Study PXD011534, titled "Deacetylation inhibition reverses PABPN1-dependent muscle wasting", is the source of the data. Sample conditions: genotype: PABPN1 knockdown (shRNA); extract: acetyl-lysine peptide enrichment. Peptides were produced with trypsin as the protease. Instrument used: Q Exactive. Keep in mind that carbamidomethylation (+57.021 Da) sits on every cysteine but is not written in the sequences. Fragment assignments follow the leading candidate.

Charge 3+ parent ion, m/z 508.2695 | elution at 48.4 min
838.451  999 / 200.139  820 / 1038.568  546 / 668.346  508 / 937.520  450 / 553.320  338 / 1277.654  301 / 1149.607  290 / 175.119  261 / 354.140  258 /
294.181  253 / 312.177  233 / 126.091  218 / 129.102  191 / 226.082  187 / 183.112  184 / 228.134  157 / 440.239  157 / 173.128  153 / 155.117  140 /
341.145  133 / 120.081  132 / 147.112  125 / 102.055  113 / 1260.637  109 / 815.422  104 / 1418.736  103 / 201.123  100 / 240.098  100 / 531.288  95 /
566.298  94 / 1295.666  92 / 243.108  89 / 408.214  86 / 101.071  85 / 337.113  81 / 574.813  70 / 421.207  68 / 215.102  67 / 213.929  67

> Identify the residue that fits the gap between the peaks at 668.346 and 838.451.
Difference 170.105, in line with lysine (K) with acetylation (residue mass 170.106).

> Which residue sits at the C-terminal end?
Arginine (R).

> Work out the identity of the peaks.
- 101.071: Q immonium
- 102.055: E immonium
- 126.091: K(ac)-NH3 immonium
- 173.128: internal-TV-CO
- 175.119: y1
- 183.112: internal-TV-H2O
- 200.139: a2
- 201.123: internal-TV
- 228.134: b2
- 312.177: y2
- 440.239: y3
- 553.320: y4
- 574.813: y9-H2O^2
- 668.346: y5
- 838.451: y6
- 937.520: y7
- 1038.568: y8
- 1149.607: y9-NH3
- 1277.654: y10-H2O
- 1295.666: y10

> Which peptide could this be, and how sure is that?
- NLEQTVK(ac)DLQHR (confidence 99%)

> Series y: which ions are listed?
y1, y2, y3, y4, y5, y6, y7, y8 and y10.

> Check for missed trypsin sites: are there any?
There are none.

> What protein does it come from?
Myosin-3 (Myh3, P13541), residues 1786 to 1797 (shared; other genes: 2).

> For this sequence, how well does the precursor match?
Error -2.2 ppm vs. calculated m/z 508.2706.